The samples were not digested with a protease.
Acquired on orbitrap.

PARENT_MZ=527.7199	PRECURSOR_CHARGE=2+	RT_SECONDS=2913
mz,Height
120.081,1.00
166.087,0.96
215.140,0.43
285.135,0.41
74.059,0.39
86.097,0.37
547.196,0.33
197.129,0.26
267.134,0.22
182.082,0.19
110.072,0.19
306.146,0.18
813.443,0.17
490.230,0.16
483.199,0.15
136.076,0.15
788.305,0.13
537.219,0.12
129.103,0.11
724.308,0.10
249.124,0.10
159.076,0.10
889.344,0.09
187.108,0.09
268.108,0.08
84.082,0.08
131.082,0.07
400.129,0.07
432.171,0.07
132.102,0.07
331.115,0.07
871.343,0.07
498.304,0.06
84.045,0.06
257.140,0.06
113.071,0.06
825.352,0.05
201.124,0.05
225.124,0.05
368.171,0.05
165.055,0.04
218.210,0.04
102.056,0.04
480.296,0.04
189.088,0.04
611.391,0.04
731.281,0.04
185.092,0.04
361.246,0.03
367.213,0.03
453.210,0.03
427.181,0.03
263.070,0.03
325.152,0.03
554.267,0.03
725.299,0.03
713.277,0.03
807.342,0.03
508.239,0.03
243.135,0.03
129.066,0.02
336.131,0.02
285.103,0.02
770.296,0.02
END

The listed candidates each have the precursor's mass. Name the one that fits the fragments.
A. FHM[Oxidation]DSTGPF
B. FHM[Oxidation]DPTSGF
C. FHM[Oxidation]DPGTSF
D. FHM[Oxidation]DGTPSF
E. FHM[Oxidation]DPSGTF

E. Matches among the b and y ions: 7 for A, 7 for B, 7 for C, 7 for D and 10 for E.

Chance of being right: 0.99
Ions assigned: immonium T = 74.059, immonium H = 110.072, immonium F = 120.081, GT-CO internal = 131.082, GT internal = 159.076, y1 = 166.087, PS internal = 185.092, y2-H2O = 249.124, a2 = 257.140, M[Oxidation]D internal = 263.070, y2 = 267.134, HM[Oxidation] internal = 285.103, b2 = 285.135, y3-H2O = 306.146, b3-CH4SO = 368.171, HM[Oxidation]D internal = 400.129, b3 = 432.171, b4-CH4SO = 483.199, y5-H2O = 490.230, y5 = 508.239, b4 = 547.196, b6-H2O = 713.277, b7-CH4SO = 724.308, b6 = 731.281, y7 = 770.296, b7 = 788.305, b8-CH4SO = 825.352, b8-H2O = 871.343, b8 = 889.344